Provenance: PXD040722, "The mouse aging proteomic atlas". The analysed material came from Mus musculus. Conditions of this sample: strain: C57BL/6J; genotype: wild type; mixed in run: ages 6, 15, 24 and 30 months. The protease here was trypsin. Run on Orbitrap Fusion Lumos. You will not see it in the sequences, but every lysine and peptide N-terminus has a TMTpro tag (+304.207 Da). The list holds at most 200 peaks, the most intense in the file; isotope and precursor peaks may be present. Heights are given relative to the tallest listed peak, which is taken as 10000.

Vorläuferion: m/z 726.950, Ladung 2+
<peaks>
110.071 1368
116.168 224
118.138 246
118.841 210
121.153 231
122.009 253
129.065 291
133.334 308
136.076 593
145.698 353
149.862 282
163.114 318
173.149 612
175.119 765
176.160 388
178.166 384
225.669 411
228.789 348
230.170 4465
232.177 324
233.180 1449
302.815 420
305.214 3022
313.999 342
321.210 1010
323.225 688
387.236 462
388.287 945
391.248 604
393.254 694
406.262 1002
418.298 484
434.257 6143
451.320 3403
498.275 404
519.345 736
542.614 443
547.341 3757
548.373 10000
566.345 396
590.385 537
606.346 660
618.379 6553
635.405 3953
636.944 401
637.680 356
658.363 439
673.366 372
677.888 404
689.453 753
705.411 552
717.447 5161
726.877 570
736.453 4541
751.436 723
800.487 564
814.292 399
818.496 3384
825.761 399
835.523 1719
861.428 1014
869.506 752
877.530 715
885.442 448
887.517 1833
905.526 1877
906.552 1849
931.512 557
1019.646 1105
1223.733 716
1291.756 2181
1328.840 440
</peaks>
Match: ELAVTSPK (99%)
Mods: only the fixed ones
Explained intensity: 66%
Bonds covered: 7 of 7
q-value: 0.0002
Organism: Mus musculus
Stretches of unproven order: none
Labelled peaks: y1 = 451.320, y2 = 548.373, y3 = 635.405, y4 = 736.453, y5 = 835.523, y6 = 906.552, y7 = 1019.646, b1 = 434.257, b2 = 547.341, b3 = 618.379, b4 = 717.447, b5 = 818.496, b6 = 905.526, b5-H2O = 800.487, b6-H2O = 887.517, a1 = 406.262, a2 = 519.345, a3 = 590.385, a4 = 689.453, a6 = 877.530, whole tag = 305.214